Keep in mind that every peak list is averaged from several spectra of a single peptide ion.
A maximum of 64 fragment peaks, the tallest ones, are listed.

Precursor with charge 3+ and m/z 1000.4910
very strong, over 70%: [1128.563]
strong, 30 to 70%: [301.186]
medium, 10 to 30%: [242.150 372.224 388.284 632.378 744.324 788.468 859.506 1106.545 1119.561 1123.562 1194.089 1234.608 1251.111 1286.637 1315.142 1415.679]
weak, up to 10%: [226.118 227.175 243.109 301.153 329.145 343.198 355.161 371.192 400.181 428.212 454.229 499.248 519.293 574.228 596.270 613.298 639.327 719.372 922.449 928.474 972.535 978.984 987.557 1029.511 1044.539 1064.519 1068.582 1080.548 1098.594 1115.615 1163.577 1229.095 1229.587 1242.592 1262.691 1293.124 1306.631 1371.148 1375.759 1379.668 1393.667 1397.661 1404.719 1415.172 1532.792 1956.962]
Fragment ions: 301.186 = y3 +PGK; 372.224 = y4 +A; 519.293 = y5 +F; 632.378 = y6 +L; 788.468 = y8 +GV; 859.506 = y9 +A; 987.557 = y10 +Q; 1115.615 = y11 +Q; 1262.691 = y12 +F; 1375.759 = y13 +L; 922.449 = y17^2; 1956.962 = y18 +I; 978.984 = y18^2; 1029.511 = y19^2 +T; 1128.563 = y21^2 +PT; 1194.089 = y22^2 +M; 1251.111 = y23^2 +N; 1286.637 = y24^2 +A; 1315.142 = y25^2 +G; 1379.668 = y26^2 +E; 1415.172 = y27^2 +A; 242.150 = b3 +AVA; 371.192 = b4 +E; 428.212 = b5 +G; 499.248 = b6 +A; 613.298 = b7 +N; 744.324 = b8 +M; 1098.594 = y11-NH3; 1119.561 = y21-H2O^2; 1242.592 = y23-NH3^2; 1306.631 = y25-NH3^2; 1371.148 = y26-NH3^2; 596.270 = b7-NH3; 343.198 = a4; 226.118 = int. APG; 243.109 = int. GAN; 329.145 = int. AEGA; 1415.679 = y27^2+i
Putative peptide: AVAEGANMPTTIEATELFQQAGVLFAPGK with a potassium ion in place of a proton (+37.956 Da); the site is not settled
Reliability: secure, 99%
Competing matches: n/a
From protein: NADP-specific glutamate dehydrogenase (gdhA, P00370)
Organism: Escherichia coli

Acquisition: The sample is from Escherichia coli. Ions fragmented via HCD.